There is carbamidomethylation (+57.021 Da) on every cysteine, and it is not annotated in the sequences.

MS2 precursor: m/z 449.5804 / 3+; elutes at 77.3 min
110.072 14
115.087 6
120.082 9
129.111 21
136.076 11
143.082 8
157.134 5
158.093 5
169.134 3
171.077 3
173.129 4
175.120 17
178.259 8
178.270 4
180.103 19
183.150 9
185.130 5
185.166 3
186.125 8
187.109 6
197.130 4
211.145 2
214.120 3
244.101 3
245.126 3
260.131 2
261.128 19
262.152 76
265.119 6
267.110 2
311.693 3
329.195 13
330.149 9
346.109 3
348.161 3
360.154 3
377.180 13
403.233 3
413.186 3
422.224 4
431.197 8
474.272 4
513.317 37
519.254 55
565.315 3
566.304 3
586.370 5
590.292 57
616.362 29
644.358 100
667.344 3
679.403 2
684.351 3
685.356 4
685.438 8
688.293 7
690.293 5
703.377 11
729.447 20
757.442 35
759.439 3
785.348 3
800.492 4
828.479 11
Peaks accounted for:
ion	m/z
y(1) +R	175.120
y(2) +S	262.152
y(3) +D	377.180
y(5) +AA	519.254
y(5)++	260.131
y(6) +A	590.292
y(7) +L	703.377
b(5)	513.317
b(6) +M	644.358
b(7) +L	757.442
b(8) +A	828.479
y(1)-NH3	158.093
y(2)-NH3	245.126
y(3)-NH3	360.154
a(6)	616.362
a(7)	729.447
int AA-CO	115.087
int AA	143.082
int LA-CO	157.134
int LA	185.130
int AAA	214.120
Likeliest peptide: RVLSGMLAAADSR, 99%
Molecular formula: C55H99N19O18S | Share of listed intensity explained: 65% | Bond coverage: 7 of 12 | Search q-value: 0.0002 | From protein: Galactosyltransferase protein (pssJ, Q2K5A4) | Location: 94-106 | Order not fixed by the main ion series: R1-G5

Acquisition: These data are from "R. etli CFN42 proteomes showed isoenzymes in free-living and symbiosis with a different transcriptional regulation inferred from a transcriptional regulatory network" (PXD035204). The biological material was derived from Rhizobium etli CFN 42. For digestion, trypsin was used. MS2 spectra: HCD, acquired on LTQ.